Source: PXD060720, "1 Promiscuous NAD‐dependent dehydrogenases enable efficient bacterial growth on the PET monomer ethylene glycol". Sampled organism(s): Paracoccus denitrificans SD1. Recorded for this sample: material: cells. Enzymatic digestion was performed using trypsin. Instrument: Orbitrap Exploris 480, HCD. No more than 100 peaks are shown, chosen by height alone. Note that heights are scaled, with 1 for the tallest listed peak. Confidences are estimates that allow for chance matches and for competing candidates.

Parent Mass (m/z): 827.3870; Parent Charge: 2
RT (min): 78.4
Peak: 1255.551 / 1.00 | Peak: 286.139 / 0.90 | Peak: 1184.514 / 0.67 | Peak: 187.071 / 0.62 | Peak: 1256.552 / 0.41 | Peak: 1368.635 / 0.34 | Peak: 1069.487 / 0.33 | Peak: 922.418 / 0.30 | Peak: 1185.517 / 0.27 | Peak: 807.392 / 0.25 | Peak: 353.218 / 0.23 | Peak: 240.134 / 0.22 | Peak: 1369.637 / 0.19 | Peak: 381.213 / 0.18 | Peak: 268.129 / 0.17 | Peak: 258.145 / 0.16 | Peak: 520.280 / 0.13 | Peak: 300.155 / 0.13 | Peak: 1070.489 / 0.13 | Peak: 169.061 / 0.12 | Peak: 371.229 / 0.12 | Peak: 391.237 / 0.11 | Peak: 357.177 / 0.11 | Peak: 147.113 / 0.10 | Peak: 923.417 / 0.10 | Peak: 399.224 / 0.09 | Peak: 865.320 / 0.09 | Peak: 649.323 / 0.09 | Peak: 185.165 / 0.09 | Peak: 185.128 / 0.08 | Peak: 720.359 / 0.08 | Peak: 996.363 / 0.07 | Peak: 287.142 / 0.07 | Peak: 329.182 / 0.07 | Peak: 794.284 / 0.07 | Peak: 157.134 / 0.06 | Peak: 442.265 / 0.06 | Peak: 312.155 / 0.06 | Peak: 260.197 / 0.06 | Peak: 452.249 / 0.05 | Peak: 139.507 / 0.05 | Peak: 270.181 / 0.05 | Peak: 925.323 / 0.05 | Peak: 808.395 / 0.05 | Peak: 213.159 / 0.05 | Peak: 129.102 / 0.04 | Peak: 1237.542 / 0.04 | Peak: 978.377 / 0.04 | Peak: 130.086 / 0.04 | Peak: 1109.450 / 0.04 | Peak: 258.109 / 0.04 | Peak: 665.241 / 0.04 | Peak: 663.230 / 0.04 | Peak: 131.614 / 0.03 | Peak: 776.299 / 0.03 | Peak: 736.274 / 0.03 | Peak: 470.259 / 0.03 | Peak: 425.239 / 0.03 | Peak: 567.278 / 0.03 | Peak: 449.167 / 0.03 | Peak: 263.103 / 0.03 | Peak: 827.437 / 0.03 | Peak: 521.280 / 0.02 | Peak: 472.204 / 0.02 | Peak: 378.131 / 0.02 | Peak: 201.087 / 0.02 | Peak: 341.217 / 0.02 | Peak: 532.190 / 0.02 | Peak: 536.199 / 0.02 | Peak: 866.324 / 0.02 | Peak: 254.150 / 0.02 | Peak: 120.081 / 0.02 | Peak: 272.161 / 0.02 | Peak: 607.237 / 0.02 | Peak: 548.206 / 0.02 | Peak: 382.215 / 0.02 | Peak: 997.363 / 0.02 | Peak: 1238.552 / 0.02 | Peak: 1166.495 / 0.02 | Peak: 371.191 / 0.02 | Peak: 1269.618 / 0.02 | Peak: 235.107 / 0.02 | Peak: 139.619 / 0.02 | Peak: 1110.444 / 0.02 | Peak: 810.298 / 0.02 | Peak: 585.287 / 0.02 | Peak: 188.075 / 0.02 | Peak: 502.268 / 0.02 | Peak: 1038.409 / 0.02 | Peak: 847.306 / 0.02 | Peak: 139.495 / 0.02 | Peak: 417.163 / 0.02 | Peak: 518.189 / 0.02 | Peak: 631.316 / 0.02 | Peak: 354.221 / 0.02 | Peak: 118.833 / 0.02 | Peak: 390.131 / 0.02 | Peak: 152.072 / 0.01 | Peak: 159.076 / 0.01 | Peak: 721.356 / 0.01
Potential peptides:
* EGVIADFDSAEEMIK (confident)
Chemical formula: C71H112N16O27S; Monoisotopic mass: 1652.7604 Da; Share of listed intensity explained: 82%; Backbone bonds with an ion: 13 of 14; Source protein: Cell shape-determining protein MreB (mreB, A1B9A4); Protein positions: 96-110; Taxon: Paracoccus denitrificans; Neutral mass: 1652.759 Da; Order not shown by the fragments: E1-G2
Assignments: immonium F = 120.081; y1-H2O = 129.102; y1-NH3 = 130.086; y1 = 147.113; IA-CO internal = 157.134; a2 = 159.076; b2-H2O = 169.061; IA internal = 185.128; VI-CO internal = 185.165; b2 = 187.071; b2 M+1 = 188.075; AE internal = 201.087; VI internal = 213.159; DF-CO internal = 235.107; a3 = 258.145; y2 = 260.197; DF internal = 263.103; b3-H2O = 268.129; GVI internal = 270.181; b3 = 286.139; b3 M+1 = 287.142; IAD internal = 300.155; GVIA internal = 341.217; a4 = 371.229; DFD internal = 378.131; b4-H2O = 381.213; b4-H2O M+1 = 382.215; EEM internal = 390.131; y3 = 391.237; b4 = 399.224; SAEE internal = 417.163; a5 = 442.265; ADFD internal = 449.167; b5-H2O = 452.249; b5 = 470.259; y4-H2O = 502.268; y4 = 520.280; y4 M+1 = 521.280; b6-H2O = 567.278; b6 = 585.287; y5-H2O = 631.316; y5 = 649.323; y6 = 720.359; y6 M+1 = 721.356; y7 = 807.392; y7 M+1 = 808.395; y8 = 922.418; y8 M+1 = 923.417; y9 = 1069.487; y9 M+1 = 1070.489; y10-H2O = 1166.495; y10 = 1184.514; y10 M+1 = 1185.517; y11-H2O = 1237.542; y11-H2O M+1 = 1238.552; y11 = 1255.551; y11 M+1 = 1256.552; y12 = 1368.635; y12 M+1 = 1369.637